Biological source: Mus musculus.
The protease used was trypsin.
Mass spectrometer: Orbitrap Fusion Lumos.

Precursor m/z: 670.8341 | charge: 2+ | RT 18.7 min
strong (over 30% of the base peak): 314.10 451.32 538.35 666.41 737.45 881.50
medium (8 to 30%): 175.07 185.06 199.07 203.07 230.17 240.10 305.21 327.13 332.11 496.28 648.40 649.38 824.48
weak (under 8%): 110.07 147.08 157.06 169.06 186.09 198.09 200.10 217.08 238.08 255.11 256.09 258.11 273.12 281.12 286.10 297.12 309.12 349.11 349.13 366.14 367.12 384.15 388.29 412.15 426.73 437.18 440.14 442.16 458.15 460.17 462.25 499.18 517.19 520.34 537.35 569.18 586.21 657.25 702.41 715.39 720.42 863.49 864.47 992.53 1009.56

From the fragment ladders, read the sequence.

Precursor at m/z 670.8341 and 2+, hence neutral mass 1339.654 Da.

y-ion ladder, read starting at the C-terminus, from H2O plus a proton (19.018):
y1 451.32: +432.30 = K(+304.21)
y2 538.35: +87.03 = S
y3 666.41: +128.06 = Q
y4 737.45: +71.04 = A
y5 824.48: +87.03 = S
y6 881.50: +57.02 = G
y7 1009.56: +128.06 = Q
From the final y ion to the full peptide (MH+): 331.10 = an unread stretch

b-ion series, N-terminus onward, starting at 1.007 (a proton):
b2 203.07: +202.06 = possibly A + M, or D + S
b3 332.11: +129.04 = E
b4 460.17: +128.06 = Q
b5 517.19: +57.02 = G

So far the sequence reads <gap 202.06>EQGSAQSK[+304.2071], with masses in place of the unread parts.

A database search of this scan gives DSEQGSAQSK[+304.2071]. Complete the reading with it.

Gap 202.06 -> DS (202.059)
Total: 1339.654 Da calculated, 1339.654 Da from the precursor.

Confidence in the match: secure
Peak annotations: 175.07 (a2+), 185.06 (b2-H2O+), 186.09 (internal QG), 199.07 (internal SE-H2O), 200.10 (internal AQ), 203.07 (b2+), 217.08 (internal SE), 240.10 (internal EQ-H2O), 255.11 (internal QGS-H2O), 258.11 (internal EQ), 273.12 (internal QGS), 305.21 (intact tag), 314.10 (b3-H2O+), 332.11 (b3+), 442.16 (b4-H2O+), 451.32 (y1+), 460.17 (b4+), 496.28 (y7-H2O++), 499.18 (b5-H2O+), 517.19 (b5+), 520.34 (y2-H2O+), 538.35 (y2+), 586.21 (b6-H2O+), 648.40 (y3-H2O+), 649.38 (y3-NH3+), 657.25 (b7-H2O+), 666.41 (y3+), 720.42 (y4-NH3+), 737.45 (y4+), 824.48 (y5+), 863.49 (y6-H2O+), 864.47 (y6-NH3+), 881.50 (y6+), 992.53 (y7-NH3+), 1009.56 (y7+)